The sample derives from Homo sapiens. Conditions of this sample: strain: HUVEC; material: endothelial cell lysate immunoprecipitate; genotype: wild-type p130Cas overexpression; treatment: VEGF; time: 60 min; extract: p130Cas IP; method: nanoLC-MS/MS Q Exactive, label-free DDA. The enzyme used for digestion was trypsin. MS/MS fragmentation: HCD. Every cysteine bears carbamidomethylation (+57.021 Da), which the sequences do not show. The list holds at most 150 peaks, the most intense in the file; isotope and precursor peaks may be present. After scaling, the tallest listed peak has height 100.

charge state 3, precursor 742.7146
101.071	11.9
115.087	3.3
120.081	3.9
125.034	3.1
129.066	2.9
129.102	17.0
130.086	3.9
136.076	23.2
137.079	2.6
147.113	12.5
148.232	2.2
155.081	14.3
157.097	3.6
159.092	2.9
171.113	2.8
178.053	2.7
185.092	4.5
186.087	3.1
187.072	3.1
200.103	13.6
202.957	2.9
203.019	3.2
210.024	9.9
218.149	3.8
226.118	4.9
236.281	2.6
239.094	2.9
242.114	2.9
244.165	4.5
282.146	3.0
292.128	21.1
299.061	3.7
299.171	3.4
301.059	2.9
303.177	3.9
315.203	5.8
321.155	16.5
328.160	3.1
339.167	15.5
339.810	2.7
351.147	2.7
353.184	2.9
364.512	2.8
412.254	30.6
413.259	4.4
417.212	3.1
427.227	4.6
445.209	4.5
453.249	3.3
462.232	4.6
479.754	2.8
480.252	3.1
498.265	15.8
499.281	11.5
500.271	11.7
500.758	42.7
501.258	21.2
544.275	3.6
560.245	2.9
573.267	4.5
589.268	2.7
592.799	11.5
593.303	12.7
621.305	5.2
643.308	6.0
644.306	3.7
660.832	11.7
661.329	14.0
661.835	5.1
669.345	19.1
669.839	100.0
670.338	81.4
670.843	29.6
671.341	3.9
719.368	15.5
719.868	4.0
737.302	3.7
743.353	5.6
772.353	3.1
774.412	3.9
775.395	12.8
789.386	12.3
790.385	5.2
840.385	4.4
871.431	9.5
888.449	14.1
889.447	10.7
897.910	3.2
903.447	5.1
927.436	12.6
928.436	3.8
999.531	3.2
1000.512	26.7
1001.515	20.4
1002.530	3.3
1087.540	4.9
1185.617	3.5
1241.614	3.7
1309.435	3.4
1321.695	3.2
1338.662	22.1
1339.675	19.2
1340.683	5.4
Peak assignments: 147.11 (y1 +K), 218.15 (y2 +A), 315.20 (y3 +P), 412.25 (y4 +P), 499.28 (y5 +S), 775.40 (y7 +FQ(deam)), 903.45 (y8 +Q), 1000.51 (y9 +P), 500.76 (y9^2), 1087.54 (y10 +S), 544.28 (y10^2), 592.80 (y11^2 +P), 1241.61 (y12 +G), 621.31 (y12^2), 1338.66 (y13 +P), 669.84 (y13^2), 719.37 (y14^2 +V), 200.10 (b2 +AQ), 328.16 (b3 +Q), 498.27 (b5 +GL), 661.33 (b6 +Y), 789.39 (b7 +Q), 888.45 (b8 +V), 129.10 (y1-H2O), 130.09 (y1-NH3), 660.83 (y13-H2O^2), 480.25 (b5-H2O), 643.31 (b6-H2O), 772.35 (b7-NH3), 871.43 (b8-NH3), 155.08 (int PG), 157.10 (int PS-CO), 171.11 (int GL), 185.09 (int PS), 186.09 (int QG), 226.12 (int PQ), 242.11 (int GPS), 282.15 (int PSP), 292.13 (int YQ), 299.17 (int QGL), 339.17 (int PGPS), 427.23 (int QQGL), 462.23 (int QGLY), 101.07 (immonium Q), 120.08 (immonium F), 136.08 (immonium Y), 137.08 (immonium Y+i), 413.26 (y4+i), 501.26 (y9^2+i), 593.30 (y11^2+i), 644.31 (b6-H2O+i), 670.34 (y13^2+i), 670.84 (y13^2+2i), 671.34 (y13^2+3i), 719.87 (y14^2+i), 790.39 (b7+i), 889.45 (b8+i), 1001.52 (y9+i), 1339.68 (y13+i), 1340.68 (y13+2i)
Rank 1: AQQGLYQVPGPSPQFQ(deam)SPPAK
Posterior probability: 75%
Close rivals: AQQGLYQVPGPSPQ(deam)FQSPPAK 25%
Too few site-determining ions to place the modification firmly.
Species: Homo sapiens
Precursor neutral mass: 2225.122 Da